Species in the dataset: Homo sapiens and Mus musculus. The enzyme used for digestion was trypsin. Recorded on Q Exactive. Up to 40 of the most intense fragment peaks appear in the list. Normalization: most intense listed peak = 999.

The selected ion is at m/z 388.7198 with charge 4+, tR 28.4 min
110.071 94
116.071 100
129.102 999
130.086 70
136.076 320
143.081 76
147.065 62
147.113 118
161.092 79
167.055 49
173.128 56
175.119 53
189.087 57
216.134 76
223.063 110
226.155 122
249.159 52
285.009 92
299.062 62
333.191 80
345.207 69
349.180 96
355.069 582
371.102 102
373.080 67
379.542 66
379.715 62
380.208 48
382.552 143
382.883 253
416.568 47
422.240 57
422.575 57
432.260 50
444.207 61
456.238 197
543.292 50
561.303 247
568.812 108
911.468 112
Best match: STVKPKPQLSHSSR
Certainty: very likely
Could also be: nothing close
Modifications: none
Elemental formula: C66H114N22O21
Calculated monoisotopic mass: 1550.8529 Da
Error: -1.8 ppm
Matched intensity: 19%
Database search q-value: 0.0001
Neutral mass: 1550.850 Da
Order not fixed by the main ion series: S1-T2, P5-K6, P7-H11
Explained peaks:
110.071 94 Imm-H
116.071 100 unknown
129.102 999 unknown
130.086 70 unknown
136.076 320 unknown
143.081 76 unknown
147.065 62 unknown
147.113 118 unknown
161.092 79 a2
167.055 49 unknown
173.128 56 unknown
175.119 53 y1
189.087 57 b2
216.134 76 unknown
223.063 110 unknown
226.155 122 unknown
249.159 52 unknown
285.009 92 unknown
299.062 62 unknown
333.191 80 unknown
345.207 69 unknown
349.180 96 y3
355.069 582 unknown
371.102 102 unknown
373.080 67 unknown
379.542 66 y10+++
379.715 62 unknown
380.208 48 unknown
382.552 143 unknown
382.883 253 unknown
416.568 47 unknown
422.240 57 y11+++
422.575 57 y11+++ isotope
432.260 50 unknown
444.207 61 unknown
456.238 197 y8++
543.292 50 unknown
561.303 247 unknown
568.812 108 y10++
911.468 112 y8